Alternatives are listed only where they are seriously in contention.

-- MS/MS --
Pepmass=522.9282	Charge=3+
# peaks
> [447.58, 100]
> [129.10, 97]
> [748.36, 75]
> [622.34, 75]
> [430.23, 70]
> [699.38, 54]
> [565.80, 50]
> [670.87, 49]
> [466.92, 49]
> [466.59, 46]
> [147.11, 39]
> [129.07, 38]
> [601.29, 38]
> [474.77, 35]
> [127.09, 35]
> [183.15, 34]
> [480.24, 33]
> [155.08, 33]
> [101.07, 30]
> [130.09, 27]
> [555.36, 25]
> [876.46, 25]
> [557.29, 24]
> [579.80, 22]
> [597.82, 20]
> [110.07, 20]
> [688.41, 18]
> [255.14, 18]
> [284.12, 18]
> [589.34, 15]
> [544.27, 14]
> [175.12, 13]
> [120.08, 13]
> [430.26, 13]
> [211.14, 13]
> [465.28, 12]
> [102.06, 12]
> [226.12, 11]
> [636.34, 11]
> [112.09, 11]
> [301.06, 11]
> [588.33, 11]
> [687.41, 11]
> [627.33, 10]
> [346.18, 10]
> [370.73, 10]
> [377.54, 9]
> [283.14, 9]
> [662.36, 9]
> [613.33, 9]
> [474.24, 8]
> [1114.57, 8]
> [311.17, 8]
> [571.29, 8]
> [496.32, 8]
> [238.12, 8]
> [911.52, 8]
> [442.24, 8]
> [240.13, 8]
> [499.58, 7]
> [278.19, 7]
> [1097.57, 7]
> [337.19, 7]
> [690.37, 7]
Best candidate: AGPLS[Phospho]GKKFGNPGEK (confidence 99%)
Modified residues: phosphorylation on S5
Cleavages seen: 8 of 14
Protein's organism: Homo sapiens
Precursor neutral mass: 1565.763 Da
Order taken from the database: A1-G2, L4-K7, P12-E14
Fragment ions: 147.11 [y1], 430.23 [y4], 544.27 [y5], 601.29 [y6], 748.36 [y7], 876.46 [y8], 480.24 [y13+++], 129.07 [b2], 226.12 [b3], 129.10 [y1-H2O], 130.09 [y1-NH3], 565.80 [y11-H3PO4++], 622.34 [y12-H3PO4++], 670.87 [y13-H3PO4++], 699.38 [y14-H3PO4++], 101.07 [a2], 284.12 [int PGE], 102.06 [immonium E], 120.08 [immonium F]

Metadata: The sample was prepared from Homo sapiens. The sample: material: cultured cells (cell line). MS used: Q Exactive HF.